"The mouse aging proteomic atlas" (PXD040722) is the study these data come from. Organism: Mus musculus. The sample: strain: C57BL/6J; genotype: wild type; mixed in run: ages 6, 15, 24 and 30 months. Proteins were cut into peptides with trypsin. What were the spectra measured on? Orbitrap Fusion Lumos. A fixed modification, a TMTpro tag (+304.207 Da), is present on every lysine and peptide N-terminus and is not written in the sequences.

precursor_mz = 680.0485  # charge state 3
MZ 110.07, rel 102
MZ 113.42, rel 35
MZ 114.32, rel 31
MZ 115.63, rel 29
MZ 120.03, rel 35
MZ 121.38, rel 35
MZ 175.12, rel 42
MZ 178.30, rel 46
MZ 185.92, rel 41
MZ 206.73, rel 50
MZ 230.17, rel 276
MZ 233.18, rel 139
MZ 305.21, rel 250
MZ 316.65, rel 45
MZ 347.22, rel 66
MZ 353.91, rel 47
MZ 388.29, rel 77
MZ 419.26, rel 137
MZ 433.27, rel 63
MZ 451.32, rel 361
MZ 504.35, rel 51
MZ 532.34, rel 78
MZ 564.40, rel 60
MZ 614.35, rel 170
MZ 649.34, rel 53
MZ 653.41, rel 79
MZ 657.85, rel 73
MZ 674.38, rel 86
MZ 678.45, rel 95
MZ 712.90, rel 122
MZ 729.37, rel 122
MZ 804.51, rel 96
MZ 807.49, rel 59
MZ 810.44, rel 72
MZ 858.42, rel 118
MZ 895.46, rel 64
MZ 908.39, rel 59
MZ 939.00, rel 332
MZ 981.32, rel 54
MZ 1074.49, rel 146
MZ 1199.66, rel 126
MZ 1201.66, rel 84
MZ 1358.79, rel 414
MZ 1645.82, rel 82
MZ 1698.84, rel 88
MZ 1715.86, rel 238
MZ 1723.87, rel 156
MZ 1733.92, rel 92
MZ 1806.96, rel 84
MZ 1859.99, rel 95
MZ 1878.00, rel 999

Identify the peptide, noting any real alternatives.
NLKSEEDM[Dioxidation]K
Estimated probability: 90%
Competing matches: none close

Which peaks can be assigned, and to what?
305.21: cleaved tag
419.26: b1
451.32: y1
504.35: a2
532.34: b2
614.35: y2
674.38: prec-NH3+++
712.90: b7++
729.37: y3
810.44: y8++
858.42: y4
1074.49: y6

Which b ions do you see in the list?
b1, b2 and b7.

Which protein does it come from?
Myoglobin (Mb, P04247), residues 49 to 57.

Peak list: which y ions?
y1, y2, y3, y4, y6 and y8.

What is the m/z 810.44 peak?
The ion observed at m/z 810.44 is y8++. It represents the last 8 residues (LKSEEDMK), charge 2+.